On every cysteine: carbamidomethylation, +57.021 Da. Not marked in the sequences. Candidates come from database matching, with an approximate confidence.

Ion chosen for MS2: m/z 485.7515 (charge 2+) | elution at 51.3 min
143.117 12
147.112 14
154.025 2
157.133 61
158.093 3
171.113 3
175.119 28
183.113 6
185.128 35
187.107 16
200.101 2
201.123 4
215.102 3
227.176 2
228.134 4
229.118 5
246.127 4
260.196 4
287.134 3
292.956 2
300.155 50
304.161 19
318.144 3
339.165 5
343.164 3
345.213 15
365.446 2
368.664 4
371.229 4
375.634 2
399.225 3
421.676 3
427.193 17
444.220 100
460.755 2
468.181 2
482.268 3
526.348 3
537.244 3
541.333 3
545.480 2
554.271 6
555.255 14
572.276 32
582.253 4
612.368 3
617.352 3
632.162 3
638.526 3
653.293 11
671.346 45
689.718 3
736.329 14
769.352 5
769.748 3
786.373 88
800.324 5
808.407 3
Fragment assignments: 175.119 -> y1 +R; 444.220 -> y4 +PGD; 572.276 -> y5 +Q; 671.346 -> y6 +V; 786.373 -> y7 +D; 185.128 -> b2 +AL; 300.155 -> b3 +D; 399.225 -> b4 +V; 158.093 -> y1-NH3; 427.193 -> y4-NH3; 554.271 -> y5-H2O; 555.255 -> y5-NH3; 769.352 -> y7-NH3; 157.133 -> a2; 371.229 -> a4; 187.107 -> int. DV-CO; 201.123 -> int. LD-CO; 215.102 -> int. DV; 228.134 -> int. VQ; 229.118 -> int. LD; 343.164 -> int. DVQ
Best match: ALDVQPGDR
Assignment confidence: 99%
Modifications: none

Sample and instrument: Recorded for this sample: organism: Bdellovibrio bacteriovorus; material: cells; extract: whole cell extract; method: Q Exactive, HCD, 120 min gradient. Protease for the digest: trypsin. The technique used to fragment the peptides was HCD.